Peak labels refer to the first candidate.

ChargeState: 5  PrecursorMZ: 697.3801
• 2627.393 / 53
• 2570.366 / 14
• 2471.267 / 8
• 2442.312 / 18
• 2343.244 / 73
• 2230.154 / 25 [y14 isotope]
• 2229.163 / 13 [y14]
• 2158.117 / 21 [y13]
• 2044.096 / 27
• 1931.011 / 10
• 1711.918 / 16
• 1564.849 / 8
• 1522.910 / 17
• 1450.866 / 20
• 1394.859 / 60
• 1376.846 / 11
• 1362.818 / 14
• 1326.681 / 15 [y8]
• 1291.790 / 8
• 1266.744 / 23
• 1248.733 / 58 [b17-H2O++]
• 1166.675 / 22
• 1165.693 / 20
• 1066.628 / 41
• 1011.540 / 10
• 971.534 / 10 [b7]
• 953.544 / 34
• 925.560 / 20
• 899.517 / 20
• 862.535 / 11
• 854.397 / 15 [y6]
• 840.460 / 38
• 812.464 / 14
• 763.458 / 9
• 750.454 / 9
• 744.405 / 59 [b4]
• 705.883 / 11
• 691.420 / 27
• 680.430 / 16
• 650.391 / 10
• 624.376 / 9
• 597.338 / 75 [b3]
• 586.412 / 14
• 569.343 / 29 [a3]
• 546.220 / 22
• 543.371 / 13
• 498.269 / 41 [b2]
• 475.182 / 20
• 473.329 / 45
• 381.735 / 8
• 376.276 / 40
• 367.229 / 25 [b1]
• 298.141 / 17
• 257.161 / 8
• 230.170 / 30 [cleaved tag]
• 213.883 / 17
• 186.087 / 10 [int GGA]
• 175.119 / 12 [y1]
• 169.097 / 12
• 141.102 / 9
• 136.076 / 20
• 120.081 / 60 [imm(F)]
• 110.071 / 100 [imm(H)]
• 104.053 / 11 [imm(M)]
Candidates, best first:
1. [TMT6plex]-HMVFLGGAVLADIMK[TMT6plex]DK[TMT6plex]DNFWMTR 90%
Mods: a TMT 6/10/11-plex tag on the N-terminus, a TMT 6/10/11-plex tag on K15 and a TMT 6/10/11-plex tag on K17
Monoisotopic mass: 3481.8645 Da
Precursor mass error: -0.1 ppm
Intensity explained: 39%
Bond coverage: 10 of 23
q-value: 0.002
Taxon: Homo sapiens
Stretches of unproven order: L5-G7, A8-L10, D12-D16, K17-D18, N19-T23

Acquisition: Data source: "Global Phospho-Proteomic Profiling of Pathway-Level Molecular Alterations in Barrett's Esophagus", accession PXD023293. Sample source (organism): Homo sapiens. Conditions of this sample: material: esophageal biopsy; multiplexed: Barrett's esophagus, paired adjacent normal and non-Barrett's control biopsies. Protease: trypsin. Tandem mass spectra were obtained on Q Exactive HF-X. Fragment peaks have been charge-reduced to 1+ wherever their charge could be determined.